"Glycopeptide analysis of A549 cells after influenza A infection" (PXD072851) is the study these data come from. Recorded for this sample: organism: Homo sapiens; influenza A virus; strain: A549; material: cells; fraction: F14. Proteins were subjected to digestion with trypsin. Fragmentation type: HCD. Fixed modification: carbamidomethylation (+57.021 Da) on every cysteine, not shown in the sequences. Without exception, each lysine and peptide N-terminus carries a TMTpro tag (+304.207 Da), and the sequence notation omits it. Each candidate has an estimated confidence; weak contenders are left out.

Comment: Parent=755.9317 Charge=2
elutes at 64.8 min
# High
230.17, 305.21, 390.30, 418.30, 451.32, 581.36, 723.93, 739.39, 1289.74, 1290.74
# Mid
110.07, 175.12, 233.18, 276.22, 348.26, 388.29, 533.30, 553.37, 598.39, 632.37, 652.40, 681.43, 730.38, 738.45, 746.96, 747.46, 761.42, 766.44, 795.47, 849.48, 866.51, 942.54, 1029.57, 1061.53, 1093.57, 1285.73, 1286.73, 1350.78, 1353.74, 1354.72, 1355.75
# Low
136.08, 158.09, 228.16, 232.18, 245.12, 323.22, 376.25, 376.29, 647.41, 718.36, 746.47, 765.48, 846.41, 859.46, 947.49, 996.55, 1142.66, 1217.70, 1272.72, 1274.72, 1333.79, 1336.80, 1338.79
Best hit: IYANM[Oxidation]FK
How sure: very strong
Mods: oxidation on M5 | Elemental formula: C58[13C]14H113N11[15N]4O17S | Monoisotopic mass: 1509.8511 Da | Precursor mass error: -1.5 ppm | Explained intensity: 45% | Bonds covered: 6 of 6 | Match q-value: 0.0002 | Protein match: Peptidyl-prolyl cis-trans isomerase FKBP5 (FKBP5, Q13451) | Residues: 408-414 | Observed mass: 1509.849 Da | Order not fixed by the main ion series: none
Peak labels: 723.93 is precursor-CH4SO++ | 418.30 is b1+ | 451.32 is y1+ | 305.21 is tag ion | 390.30 is a1+ | 581.36 is b2+ | 1029.57 is y6-CH4SO+ | 766.44 is b4+ | 652.40 is b3+ | 598.39 is y2+ | 866.51 is y5-CH4SO+ | 795.47 is y4-CH4SO+ | 681.43 is y3-CH4SO+ | 849.48 is b5-CH4SO+ | 738.45 is a4+ | 553.37 is a2+ | 1093.57 is y6+ | 996.55 is b6-CH4SO+ | 859.46 is y4+ | 136.08 is imm Y